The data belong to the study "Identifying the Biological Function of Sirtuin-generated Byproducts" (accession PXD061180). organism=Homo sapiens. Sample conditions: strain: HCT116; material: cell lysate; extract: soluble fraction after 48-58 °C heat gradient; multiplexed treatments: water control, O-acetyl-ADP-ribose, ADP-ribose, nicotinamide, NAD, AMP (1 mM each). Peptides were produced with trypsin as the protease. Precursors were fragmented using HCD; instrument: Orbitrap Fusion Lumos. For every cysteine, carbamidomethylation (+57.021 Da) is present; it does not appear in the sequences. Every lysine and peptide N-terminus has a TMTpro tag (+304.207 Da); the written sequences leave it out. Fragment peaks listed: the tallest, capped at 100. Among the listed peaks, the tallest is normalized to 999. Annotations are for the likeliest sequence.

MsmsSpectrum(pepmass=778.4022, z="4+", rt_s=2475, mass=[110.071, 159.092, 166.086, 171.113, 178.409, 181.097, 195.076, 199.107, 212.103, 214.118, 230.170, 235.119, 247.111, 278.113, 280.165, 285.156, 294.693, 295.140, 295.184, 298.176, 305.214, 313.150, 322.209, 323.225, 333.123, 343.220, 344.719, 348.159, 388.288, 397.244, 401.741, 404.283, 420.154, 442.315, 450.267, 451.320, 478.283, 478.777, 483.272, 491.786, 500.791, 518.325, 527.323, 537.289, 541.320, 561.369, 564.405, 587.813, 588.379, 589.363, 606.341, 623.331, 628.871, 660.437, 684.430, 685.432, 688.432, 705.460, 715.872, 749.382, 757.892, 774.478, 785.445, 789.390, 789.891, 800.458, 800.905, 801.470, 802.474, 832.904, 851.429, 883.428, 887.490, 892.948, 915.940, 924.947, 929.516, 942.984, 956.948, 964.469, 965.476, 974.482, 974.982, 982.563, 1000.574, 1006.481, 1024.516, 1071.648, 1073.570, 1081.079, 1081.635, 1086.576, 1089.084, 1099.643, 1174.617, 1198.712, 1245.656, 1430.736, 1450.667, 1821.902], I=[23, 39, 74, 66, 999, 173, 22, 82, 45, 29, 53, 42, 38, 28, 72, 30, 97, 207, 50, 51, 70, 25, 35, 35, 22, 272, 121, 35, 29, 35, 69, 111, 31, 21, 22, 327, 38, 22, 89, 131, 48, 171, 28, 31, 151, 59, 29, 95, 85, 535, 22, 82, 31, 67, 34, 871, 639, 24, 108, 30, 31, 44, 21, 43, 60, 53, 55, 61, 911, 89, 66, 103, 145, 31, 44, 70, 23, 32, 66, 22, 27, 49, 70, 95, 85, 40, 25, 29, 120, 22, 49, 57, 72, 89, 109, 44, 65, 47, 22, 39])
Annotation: 110.071 = imm H, 159.092 = imm W, 171.113 = internal-AV, 181.097 = internal-PT-H2O, 199.107 = internal-PT, 212.103 = internal-NP, 214.118 = internal-VN, 235.119 = internal-PH, 247.111 = internal-VM(ox), 280.165 = internal-PTV-H2O, 285.156 = internal-NAV, 294.693 = y2^2+, 295.140 = internal-NPT-H2O, 298.176 = internal-PTV, 305.214 = tag ion, 313.150 = internal-NPT, 333.123 = internal-M(ox)GQ, 343.220 = y3^2+, 348.159 = internal-VM(ox)T, 397.244 = internal-PTVV, 404.283 = b1, 420.154 = internal-SM(ox)GQ, 451.320 = y1, 518.325 = b2, 537.289 = y6^2+, 561.369 = a3, 587.813 = y7^2+, 588.379 = y2, 589.363 = b3, 623.331 = y8^2+, 660.437 = a4, 685.432 = y3, 688.432 = b4, 715.872 = y10^2+, 774.478 = a5, 785.445 = b5-NH3, 789.390 = y11^2+, 789.891 = y11^2+ isotope, 800.458 = y4, 800.905 = y12-CH4SO^2+, 802.474 = b5, 832.904 = y12^2+, 851.429 = y13-CH4SO^2+, 883.428 = y13^2+, 887.490 = y5, 924.947 = y14-CH4SO^2+, 956.948 = y14^2+, 974.482 = y15-CH4SO^2+, 974.982 = y15-CH4SO^2+ isotope, 982.563 = b7-H2O, 1000.574 = b7, 1006.481 = y15^2+, 1071.648 = a8, 1073.570 = y6, 1081.635 = b8-H2O, 1099.643 = b8, 1174.617 = y7, 1198.712 = b9, 1245.656 = y8, 1430.736 = y10
Putative peptide: VNAVNPTVVM(ox)TSM(ox)GQATWSDPHK (confidence 99%)
Modifications: oxidation on M10 and oxidation on M13; Calculated monoisotopic mass: 3109.5822 Da; Mass error: -0.8 ppm; Share of listed intensity explained: 73%; Bonds covered: 20 of 22; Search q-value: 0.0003; Protein's organism: Homo sapiens; Stretches of unproven order: P6-T7, G14-Q15